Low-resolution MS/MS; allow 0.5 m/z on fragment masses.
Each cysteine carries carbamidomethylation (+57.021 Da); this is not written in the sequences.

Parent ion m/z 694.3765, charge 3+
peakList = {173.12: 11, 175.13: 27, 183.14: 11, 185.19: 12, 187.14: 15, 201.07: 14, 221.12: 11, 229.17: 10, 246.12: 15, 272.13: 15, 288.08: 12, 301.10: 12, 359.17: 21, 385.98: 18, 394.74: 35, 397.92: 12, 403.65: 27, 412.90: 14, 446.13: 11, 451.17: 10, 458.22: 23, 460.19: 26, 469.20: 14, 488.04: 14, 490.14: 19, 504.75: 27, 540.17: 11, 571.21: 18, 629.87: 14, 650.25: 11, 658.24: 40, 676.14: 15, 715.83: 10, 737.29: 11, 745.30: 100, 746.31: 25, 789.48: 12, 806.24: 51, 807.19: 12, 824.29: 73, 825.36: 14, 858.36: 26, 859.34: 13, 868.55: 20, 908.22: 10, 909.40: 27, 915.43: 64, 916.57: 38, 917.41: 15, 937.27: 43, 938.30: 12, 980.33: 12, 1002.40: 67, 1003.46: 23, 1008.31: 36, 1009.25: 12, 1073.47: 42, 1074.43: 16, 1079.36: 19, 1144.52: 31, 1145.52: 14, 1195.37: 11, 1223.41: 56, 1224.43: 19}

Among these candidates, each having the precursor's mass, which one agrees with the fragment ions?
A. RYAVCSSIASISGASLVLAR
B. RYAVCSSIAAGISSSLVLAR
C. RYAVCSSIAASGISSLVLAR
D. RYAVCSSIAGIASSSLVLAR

C, i.e. RYAVCSSIAASGISSLVLAR. A count of matched b and y ions gives 19 for A, 23 for B, 26 for C and 20 for D.

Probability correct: 99%
Identified fragments: 246.12 [y2 or b4²⁺]; 359.17 [y3]; 458.22 [y4]; 469.20 [b8²⁺]; 490.14 [b4]; 504.75 [b9²⁺]; 540.17 [b10²⁺]; 571.21 [y5]; 650.25 [b5]; 658.24 [y6]; 737.29 [b6]; 745.30 [y7]; 746.31 [y7 isotope]; 806.24 [b7-H2O]; 824.29 [b7]; 825.36 [b7 isotope]; 858.36 [y8]; 859.34 [y8 isotope]; 909.40 [b18-H2O²⁺ or a8]; 915.43 [y9]; 916.57 [y9 isotope]; 937.27 [b8]; 938.30 [b8 isotope]; 980.33 [a9]; 1002.40 [y10]; 1003.46 [y10 isotope]; 1008.31 [b9]; 1009.25 [b9 isotope]; 1073.47 [y11]; 1074.43 [y11 isotope]; 1079.36 [b10]; 1144.52 [y12]; 1145.52 [y12 isotope]; 1223.41 [b12]; 1224.43 [b12 isotope]